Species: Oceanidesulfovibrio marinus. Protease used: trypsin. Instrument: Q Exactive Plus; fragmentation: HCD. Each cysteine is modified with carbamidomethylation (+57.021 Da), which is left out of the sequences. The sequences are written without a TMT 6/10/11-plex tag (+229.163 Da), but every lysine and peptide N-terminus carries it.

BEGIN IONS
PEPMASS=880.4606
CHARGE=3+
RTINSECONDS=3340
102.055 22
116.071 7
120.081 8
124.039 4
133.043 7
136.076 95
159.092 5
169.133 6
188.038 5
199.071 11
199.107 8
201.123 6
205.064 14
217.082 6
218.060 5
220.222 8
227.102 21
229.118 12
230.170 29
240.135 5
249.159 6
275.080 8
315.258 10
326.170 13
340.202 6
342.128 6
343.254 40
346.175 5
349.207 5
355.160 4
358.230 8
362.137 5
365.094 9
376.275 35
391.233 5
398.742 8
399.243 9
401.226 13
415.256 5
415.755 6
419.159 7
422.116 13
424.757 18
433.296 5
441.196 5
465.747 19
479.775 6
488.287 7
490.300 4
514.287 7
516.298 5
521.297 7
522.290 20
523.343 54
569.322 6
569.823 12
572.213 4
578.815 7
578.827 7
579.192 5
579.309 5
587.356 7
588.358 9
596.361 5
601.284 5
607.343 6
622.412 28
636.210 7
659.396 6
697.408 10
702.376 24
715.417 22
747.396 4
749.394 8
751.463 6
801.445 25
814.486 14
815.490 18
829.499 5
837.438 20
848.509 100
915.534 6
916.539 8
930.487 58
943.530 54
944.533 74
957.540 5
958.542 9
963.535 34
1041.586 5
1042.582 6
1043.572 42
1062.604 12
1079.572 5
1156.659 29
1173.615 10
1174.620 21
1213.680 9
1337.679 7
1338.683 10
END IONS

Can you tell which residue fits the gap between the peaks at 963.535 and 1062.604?
Peak-to-peak difference 99.069; matches valine (V), residue mass 99.068.

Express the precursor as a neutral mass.
2638.360 Da, which is the difference m/z − 1.00728 multiplied by 3.

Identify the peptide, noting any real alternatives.
QTGWVEILGCGM[+15.9949]VDPEVFK
Estimated probability: 99%
Also possible: nothing close

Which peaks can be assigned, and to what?
102.06 imm. E; 120.08 imm. F; 133.04 imm. C(cam); 159.09 imm. W; 230.17 cleaved tag; 275.08 internal GCG; 326.17 internal PEV; 342.13 internal DPE; 358.23 b1; 362.14 internal M[+15.9949]VD; 365.09 internal CGM[+15.9949]; 376.28 y1; 415.76 y5-H2O 2+; 419.16 internal GM[+15.9949]VD; 422.12 internal GCGM[+15.9949]; 424.76 y5 2+; 441.20 internal VDPE; 516.30 b3; 523.34 y2; 622.41 y3; 702.38 b4; 801.45 b5; 848.51 y5; 930.49 b6; 963.54 y6; 1043.57 b7; 1062.60 y7; 1156.66 b8; 1213.68 b9

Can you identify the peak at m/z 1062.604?
m/z 1062.604 = y7; the last 7 residues (VDPEVFK), charge 1+.